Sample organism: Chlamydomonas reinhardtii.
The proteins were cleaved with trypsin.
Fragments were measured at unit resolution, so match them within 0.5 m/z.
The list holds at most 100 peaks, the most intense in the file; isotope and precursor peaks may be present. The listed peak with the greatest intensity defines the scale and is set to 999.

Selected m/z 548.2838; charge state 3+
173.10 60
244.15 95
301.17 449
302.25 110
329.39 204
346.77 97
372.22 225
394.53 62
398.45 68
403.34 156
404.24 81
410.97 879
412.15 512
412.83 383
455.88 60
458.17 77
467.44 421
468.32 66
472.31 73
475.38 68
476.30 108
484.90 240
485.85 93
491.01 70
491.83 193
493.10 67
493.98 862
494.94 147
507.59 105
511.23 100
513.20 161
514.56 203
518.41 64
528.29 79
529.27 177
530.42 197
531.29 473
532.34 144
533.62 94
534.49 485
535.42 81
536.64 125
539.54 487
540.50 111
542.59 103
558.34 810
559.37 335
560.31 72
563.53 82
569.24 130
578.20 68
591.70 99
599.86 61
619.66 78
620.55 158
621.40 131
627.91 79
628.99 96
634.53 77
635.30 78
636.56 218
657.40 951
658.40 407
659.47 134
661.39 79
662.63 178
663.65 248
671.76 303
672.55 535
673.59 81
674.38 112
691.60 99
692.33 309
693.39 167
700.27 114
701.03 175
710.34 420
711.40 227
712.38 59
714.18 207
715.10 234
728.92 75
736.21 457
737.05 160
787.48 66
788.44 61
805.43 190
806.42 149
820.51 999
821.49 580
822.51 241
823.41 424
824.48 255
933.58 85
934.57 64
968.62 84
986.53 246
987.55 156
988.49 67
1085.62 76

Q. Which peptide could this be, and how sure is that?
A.
1) TATTATYLYVWAGPK [confident, 99%]

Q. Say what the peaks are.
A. 820.51 (y7), 657.40 (y6), 410.97 (y7^2+), 493.98 (b9^2+), 558.34 (y5), 821.49 (y7 isotope), 534.49 (b10-H2O^2+), 736.21 (y13^2+), 301.17 (y3), 823.41 (b8), 467.44 (y8^2+), 710.34 (b7), 658.40 (y6 isotope), 559.37 (y5 isotope), 671.76 (b12^2+), 824.48 (b8 isotope), 986.53 (b9), 484.90 (b9-H2O^2+), 711.40 (b7 isotope), 372.22 (y4), 636.56 (b11^2+), 329.39 (y6^2+), 805.43 (b8-H2O), 529.27 (b6-H2O), 403.34 (b8-H2O^2+), 987.55 (b9 isotope), 542.59 (precursor-H2O^3+), 691.60 (b13-H2O^2+), 346.77 (b7-H2O^2+), 244.15 (y2), 933.58 (y8), 1085.62 (b10), 934.57 (y8 isotope), 173.10 (b2)

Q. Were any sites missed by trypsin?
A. No missed cleavages.

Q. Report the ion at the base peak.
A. m/z 820.51 is identified as y7, representing the last 7 residues (YVWAGPK), charge 1+.

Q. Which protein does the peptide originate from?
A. Methanethiol oxidase (CHLRE_13g585000v5, A0A2K3D0M7), residues 37 to 51.

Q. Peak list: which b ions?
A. b2, b7, b8, b9, b10, b11 and b12.